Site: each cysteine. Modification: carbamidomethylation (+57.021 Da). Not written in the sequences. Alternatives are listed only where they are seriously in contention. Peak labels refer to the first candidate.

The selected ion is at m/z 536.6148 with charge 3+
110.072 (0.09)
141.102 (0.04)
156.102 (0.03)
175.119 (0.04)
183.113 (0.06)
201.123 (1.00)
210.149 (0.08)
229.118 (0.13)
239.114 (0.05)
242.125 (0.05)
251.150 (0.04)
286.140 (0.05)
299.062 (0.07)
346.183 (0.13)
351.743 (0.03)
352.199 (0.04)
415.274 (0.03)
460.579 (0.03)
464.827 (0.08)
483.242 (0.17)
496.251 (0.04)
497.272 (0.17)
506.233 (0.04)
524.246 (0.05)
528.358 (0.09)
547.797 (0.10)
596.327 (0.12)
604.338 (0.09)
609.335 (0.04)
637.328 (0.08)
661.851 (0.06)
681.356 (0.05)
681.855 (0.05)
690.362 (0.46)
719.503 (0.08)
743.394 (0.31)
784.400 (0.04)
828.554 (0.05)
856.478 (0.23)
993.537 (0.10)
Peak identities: 175.119 (y1); 346.183 (y3); 483.242 (y4); 242.125 (y4^2+); 596.327 (y5); 743.394 (y6); 856.478 (y7); 993.537 (y8); 497.272 (y8^2+); 547.797 (y9^2+); 604.338 (y10^2+); 661.851 (y11^2+); 690.362 (y12^2+); 460.579 (y12^3+); 229.118 (b2); 286.140 (b3); 681.356 (y12-18^2+); 681.855 (y12-17^2+); 201.123 (a2); 239.114 (int(TH)); 251.150 (int(HL)); 352.199 (int(LTH)); 110.072 (immonium H)
Top candidate: DLGN[Deamidated]LTHLFLHGNR
Posterior probability: 0.99
Calculated mass: 1606.8216 Da | Source protein: Reticulon-4 receptor (RTN4R, Q9BZR6) | Location: 176-189 | Protein's organism: Homo sapiens

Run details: Taxon: Homo sapiens. The sample was digested using trypsin. Spectra were acquired by HCD fragmentation.